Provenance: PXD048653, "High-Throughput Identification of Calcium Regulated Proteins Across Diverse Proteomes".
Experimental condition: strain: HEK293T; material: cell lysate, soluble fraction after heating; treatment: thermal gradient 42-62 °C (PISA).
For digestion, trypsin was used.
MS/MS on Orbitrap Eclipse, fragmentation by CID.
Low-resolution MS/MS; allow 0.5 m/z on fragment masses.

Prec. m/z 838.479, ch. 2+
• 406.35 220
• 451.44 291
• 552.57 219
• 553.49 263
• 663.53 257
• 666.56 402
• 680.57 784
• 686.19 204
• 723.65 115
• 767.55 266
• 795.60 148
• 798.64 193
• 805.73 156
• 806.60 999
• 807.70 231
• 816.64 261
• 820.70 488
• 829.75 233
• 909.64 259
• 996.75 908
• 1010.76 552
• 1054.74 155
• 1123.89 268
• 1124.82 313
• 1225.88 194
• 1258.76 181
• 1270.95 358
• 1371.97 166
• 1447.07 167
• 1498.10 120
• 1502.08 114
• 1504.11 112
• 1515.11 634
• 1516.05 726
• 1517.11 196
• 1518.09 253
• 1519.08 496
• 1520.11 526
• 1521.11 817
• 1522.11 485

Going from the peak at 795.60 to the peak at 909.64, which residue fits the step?
Observed difference: 114.04. Matching residue: asparagine (N). Residue mass: 114.04.

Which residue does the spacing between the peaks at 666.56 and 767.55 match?
It works out to 100.99, which fits threonine (T) (residue mass 101.05).

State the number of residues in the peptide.
9 residues.

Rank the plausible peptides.
  (tmtpro)-TFLTNDQTK(tmtpro) (very high, 99%)

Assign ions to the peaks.
b1+: 406.35
y1+: 451.44
y2+: 552.57
b2+: 553.49
y3-NH3+: 663.53
b3+: 666.56
y3+: 680.57
b4+: 767.55
y4+: 795.60
parent-H2O++: 829.75
y5+: 909.64
b6+: 996.75
y6+: 1010.76
y7+: 1123.89
b7+: 1124.82
b8+: 1225.88
y8+: 1270.95

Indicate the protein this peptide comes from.
RANBP2-like and GRIP domain-containing protein 1 (RGPD1, P0DJD0), residues 1191 to 1199 (shared; other genes: 6).

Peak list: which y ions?
y1, y2, y3, y4, y5, y6, y7 and y8.

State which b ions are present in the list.
b1, b2, b3, b4, b6, b7 and b8.

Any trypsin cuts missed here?
It has none.